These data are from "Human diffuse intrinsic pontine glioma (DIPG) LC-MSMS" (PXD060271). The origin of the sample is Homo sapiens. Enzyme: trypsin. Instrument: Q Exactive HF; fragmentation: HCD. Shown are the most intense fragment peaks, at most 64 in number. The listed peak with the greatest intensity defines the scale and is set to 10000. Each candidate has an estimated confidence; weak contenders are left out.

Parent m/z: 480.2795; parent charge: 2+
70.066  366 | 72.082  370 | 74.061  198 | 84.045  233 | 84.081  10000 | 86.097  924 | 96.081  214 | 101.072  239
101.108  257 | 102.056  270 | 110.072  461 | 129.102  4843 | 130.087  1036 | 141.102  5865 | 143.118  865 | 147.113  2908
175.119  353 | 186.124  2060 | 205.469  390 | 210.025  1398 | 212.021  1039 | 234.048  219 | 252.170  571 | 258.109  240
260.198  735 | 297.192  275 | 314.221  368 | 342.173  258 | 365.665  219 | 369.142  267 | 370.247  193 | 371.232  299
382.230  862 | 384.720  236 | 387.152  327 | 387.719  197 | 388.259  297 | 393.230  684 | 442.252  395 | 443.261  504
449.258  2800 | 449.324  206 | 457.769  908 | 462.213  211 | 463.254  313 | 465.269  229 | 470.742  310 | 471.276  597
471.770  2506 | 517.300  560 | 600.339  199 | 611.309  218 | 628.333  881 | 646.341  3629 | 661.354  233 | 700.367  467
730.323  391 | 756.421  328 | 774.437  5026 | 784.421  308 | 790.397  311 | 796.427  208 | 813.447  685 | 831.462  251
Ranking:
#1 (cam)-KKEEQLK (low)
#2 K(cam)KEEQLK (very low)
The doubt is over which residue is modified.
Precursor neutral mass: 958.544 Da
What each peak is (first sequence): 84.081 is immonium K-NH3, 774.437 is y6, 129.102 is y1-H2O, 646.341 is y5, 147.113 is y1, 471.770 is p-NH3^2+, 186.124 is b1, 130.087 is y1-NH3, 86.097 is immonium L/I, 628.333 is y5-H2O, 260.198 is y2, 813.447 is b6, 471.276 is p-H2O^2+, 517.300 is y4, 443.261 is b3, 700.367 is b5, 314.221 is b2, 756.421 is y6-H2O, 387.152 is int(EEQ), 371.232 is y3-NH3, 388.259 is y3, 297.192 is b2-NH3, 102.056 is immonium E, 369.142 is int(EEQ-H2O), 342.173 is b5-NH3^2+, 101.108 is immonium K, 101.072 is immonium Q, 84.045 is immonium E-H2O, 796.427 is b6-NH3, 387.719 is y6^2+, 370.247 is y3-H2O